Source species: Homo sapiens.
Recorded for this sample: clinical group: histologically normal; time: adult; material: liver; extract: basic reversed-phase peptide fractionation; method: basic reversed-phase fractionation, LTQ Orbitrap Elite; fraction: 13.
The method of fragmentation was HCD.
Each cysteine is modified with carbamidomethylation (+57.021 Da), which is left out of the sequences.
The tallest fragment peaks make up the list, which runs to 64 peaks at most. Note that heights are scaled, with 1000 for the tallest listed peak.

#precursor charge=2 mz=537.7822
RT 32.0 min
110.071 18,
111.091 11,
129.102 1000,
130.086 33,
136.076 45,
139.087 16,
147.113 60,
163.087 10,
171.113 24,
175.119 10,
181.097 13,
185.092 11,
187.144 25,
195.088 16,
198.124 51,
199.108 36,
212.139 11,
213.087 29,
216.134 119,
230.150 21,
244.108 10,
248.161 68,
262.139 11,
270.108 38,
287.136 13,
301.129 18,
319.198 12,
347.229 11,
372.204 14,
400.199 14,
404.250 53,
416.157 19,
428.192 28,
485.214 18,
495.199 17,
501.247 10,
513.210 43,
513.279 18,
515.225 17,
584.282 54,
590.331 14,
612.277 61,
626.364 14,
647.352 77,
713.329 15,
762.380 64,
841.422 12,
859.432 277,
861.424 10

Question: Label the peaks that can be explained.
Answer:
y1-H2O: 129.102
y1-NH3: 130.086
y1: 147.113
b2-H2O: 198.124
b2-NH3: 199.108
b2: 216.134
y2-H2O: 230.150
y2: 248.161
PDG internal: 270.108
GWG internal: 301.129
y3: 347.229
GWGV internal: 400.199
y4: 404.250
DGWG internal: 416.157
PDGWG internal: 513.210
y5: 590.331
PDGWGV internal: 612.277
y6: 647.352
y7: 762.380
y8-H2O: 841.422
y8: 859.432

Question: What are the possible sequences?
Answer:
- SKPDGWGVTK	very high

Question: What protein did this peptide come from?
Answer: Betaine--homocysteine S-methyltransferase 1 (BHMT, Q93088), residues 368 to 377.

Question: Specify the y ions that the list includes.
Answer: y1, y2, y3, y4, y5, y6, y7 and y8.

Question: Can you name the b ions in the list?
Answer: b2.

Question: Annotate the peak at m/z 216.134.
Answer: The m/z 216.134 peak is b2, meaning the first 2 residues (SK), charge 1+.